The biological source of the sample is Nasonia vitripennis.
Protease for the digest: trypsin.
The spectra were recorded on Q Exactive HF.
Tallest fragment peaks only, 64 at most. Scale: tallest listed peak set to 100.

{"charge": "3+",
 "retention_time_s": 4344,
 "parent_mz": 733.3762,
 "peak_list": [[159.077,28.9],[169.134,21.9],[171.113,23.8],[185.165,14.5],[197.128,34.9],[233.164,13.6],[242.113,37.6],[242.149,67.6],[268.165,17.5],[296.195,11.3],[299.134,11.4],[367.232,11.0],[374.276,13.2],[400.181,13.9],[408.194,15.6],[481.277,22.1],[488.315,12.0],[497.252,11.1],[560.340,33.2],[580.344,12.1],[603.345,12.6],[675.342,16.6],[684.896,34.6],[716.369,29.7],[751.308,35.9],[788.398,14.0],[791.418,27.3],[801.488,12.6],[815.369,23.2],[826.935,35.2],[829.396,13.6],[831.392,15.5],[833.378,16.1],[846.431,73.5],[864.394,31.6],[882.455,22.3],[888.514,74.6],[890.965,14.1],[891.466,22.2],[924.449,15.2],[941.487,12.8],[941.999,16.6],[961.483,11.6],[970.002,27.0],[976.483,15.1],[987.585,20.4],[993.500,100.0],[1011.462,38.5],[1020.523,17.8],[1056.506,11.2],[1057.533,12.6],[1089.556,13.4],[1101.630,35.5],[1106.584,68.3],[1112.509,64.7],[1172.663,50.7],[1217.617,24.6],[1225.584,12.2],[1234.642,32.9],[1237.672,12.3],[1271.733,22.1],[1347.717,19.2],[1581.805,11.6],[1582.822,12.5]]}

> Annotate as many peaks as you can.
374.276: y3 +KVK | 560.340: y5 +GE | 846.431: y8 +NGD | 993.500: y9 +F | 497.252: y9(2+) | 1106.584: y10 +L | 1234.642: y11 +Q | 1347.717: y12 +L | 791.418: y14(2+) +SF | 826.935: y15(2+) +A | 890.965: y16(2+) +Q | 941.487: y17(2+) +T | 970.002: y18(2+) +G | 1020.523: y19(2+) +T | 159.077: b2 +GT | 1089.556: y10-17 | 1217.617: y11-17 | 882.455: y16-17(2+) | 961.483: y18-17(2+) | 242.113: b3-18 | 299.134: b4-18 | 400.181: b5-18 | 833.378: b9-18 | 242.149: int. LQ | 891.466: y16(2+) M+1

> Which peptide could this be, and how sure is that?
GTTGTQASFLQLFNGDGEKVK (confidence 99%)